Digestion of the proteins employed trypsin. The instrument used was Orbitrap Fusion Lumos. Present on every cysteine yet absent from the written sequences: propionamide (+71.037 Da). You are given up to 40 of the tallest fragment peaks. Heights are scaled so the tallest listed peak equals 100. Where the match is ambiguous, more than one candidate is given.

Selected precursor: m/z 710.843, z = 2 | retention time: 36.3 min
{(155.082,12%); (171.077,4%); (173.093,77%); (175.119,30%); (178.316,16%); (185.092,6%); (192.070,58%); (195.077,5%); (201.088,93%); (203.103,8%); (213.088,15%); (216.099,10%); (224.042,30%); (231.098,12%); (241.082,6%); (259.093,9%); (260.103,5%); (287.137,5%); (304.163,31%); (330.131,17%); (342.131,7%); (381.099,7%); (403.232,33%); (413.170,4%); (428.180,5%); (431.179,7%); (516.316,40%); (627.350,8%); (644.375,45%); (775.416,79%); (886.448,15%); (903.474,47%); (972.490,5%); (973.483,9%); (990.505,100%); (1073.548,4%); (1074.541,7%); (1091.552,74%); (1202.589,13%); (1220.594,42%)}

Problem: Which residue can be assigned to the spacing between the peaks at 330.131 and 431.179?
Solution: Peak-to-peak difference 101.048; matches threonine (T), residue mass 101.048.

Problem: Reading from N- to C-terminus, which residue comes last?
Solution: Arginine (R).

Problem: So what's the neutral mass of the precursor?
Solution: The calculation (m/z − 1.00728) × 2 returns 1419.671 Da.

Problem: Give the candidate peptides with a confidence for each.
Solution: AEETSQMQLVER
Estimated confidence: almost certain, 99%

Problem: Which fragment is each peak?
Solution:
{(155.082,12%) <?>; (171.077,4%) <?>; (173.093,77%) <a2>; (175.119,30%) <y1>; (178.316,16%) <?>; (185.092,6%) <?>; (192.070,58%) <?>; (195.077,5%) <?>; (201.088,93%) <b2>; (203.103,8%) <int. ET-CO>; (213.088,15%) <int. ET-H2O>; (216.099,10%) <int. SQ>; (224.042,30%) <?>; (231.098,12%) <int. ET>; (241.082,6%) <int. EE-H2O>; (259.093,9%) <int. EE>; (260.103,5%) <?>; (287.137,5%) <y2-NH3>; (304.163,31%) <y2>; (330.131,17%) <b3>; (342.131,7%) <?>; (381.099,7%) <?>; (403.232,33%) <y3>; (413.170,4%) <b4-H2O>; (428.180,5%) <?>; (431.179,7%) <b4>; (516.316,40%) <y4>; (627.350,8%) <y5-NH3>; (644.375,45%) <y5>; (775.416,79%) <y6>; (886.448,15%) <y7-NH3>; (903.474,47%) <y7>; (972.490,5%) <y8-H2O>; (973.483,9%) <y8-NH3>; (990.505,100%) <y8>; (1073.548,4%) <y9-H2O>; (1074.541,7%) <?>; (1091.552,74%) <y9>; (1202.589,13%) <y10-H2O>; (1220.594,42%) <y10>}

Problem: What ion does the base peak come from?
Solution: Identity of m/z 990.505: y8 - the last 8 residues (SQMQLVER), charge 1+.